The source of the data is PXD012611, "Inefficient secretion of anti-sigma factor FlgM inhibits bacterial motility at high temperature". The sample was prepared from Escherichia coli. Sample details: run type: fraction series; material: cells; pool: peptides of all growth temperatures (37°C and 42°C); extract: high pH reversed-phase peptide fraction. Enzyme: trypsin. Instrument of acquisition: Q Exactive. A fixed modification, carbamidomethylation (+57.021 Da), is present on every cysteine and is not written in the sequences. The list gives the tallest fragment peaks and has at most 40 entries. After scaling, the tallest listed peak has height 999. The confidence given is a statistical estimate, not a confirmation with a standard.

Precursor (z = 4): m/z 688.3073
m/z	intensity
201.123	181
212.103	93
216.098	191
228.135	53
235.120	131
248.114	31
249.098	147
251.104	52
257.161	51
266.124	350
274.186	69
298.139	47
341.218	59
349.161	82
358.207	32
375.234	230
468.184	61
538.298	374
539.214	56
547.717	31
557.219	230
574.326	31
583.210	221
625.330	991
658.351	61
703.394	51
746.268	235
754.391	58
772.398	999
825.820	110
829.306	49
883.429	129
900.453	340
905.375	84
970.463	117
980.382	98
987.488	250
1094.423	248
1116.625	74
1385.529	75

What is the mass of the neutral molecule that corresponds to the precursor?
In daltons, 2749.200, from (m/z − 1.00728) × 4.

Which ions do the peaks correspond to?
int(LS)	201.12
int(NP)	212.10
int(QS)	216.10
int(PH)	235.12
b2-18	248.11
b2-17	249.10
int(SY)	251.10
y2-17	257.16
b2	266.12
y2	274.19
int(PHN)	349.16
y3-17	358.21
y3	375.23
b4	468.18
y4	538.30
b9^2	547.72
int(PNTED)	557.22
b5	583.21
y5	625.33
b6	746.27
y6-18	754.39
y6	772.40
b14^2	825.82
y7-17	883.43
y7	900.45
y8-17	970.46
b8	980.38
y8	987.49
b9	1094.42

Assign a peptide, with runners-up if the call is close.
HQSDDYPHNPNTEDLSQFSYTVR [high]